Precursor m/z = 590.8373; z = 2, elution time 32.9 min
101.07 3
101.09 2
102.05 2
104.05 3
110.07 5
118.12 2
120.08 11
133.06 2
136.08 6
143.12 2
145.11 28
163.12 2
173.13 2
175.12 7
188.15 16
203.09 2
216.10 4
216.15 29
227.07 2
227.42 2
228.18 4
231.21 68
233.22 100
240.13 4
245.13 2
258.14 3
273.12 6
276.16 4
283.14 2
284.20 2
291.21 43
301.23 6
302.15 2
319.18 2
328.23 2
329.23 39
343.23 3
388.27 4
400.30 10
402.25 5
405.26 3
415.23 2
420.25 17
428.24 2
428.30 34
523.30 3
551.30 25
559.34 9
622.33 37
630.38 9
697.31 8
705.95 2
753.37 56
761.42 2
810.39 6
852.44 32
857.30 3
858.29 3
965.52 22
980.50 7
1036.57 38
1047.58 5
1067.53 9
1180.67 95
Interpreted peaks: 291.21 = y1, 420.25 = y2, 551.30 = y3, 622.33 = y4, 753.37 = y5, 852.44 = y6, 965.52 = y7, 216.15 = b1, 329.23 = b2, 428.30 = b3, 559.34 = b4, 630.38 = b5, 761.42 = b6, 402.25 = y2-H2O, 188.15 = a1, 301.23 = a2, 400.30 = a3, 1180.67 = p, 203.09 = internal MA, 302.15 = internal VMA, 102.05 = imm(E), 104.05 = imm(M), 145.11 = tag ion
Rank 1: [iTRAQ4plex]-ALVMAMEK[iTRAQ4plex] (very strong, 99%)
Modifications: an iTRAQ 4-plex tag on the N-terminus and an iTRAQ 4-plex tag on K8; Calculated mass: 1179.6599 Da; Mass error: +0.1 ppm; Share of listed intensity explained: 60%; Backbone bonds with an ion: 7 of 7; Neutral mass: 1179.660 Da

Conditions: Species listed for the study: Triticum aestivum and Triticum turgidum subsp. durum. Amylase/trypsin inhibitors (ATIs) were silenced in common wheat (Bobwhite, by RNAi) and durum wheat (Svevo, by CRISPR-Cas9 editing), and controls and silenced lines were compared by several LC-MS/MS quantitation approaches. In this iTRAQ dataset each durum or common wheat repetition combined the control cultivar (two channels) and one silenced line (two channels) in a 4-plex, fractionated into 12 high-pH fractions. Recorded for this sample: material: wholemeal flour (grain); extract: total extractable protein (50% 1-propanol, Tris-HCl, DTT), tryptic peptides; itraq mix: control cultivar (114, 116) and ATI-silenced line (115, 117). Digestion protease: trypsin. Instrument used: Q Exactive HF.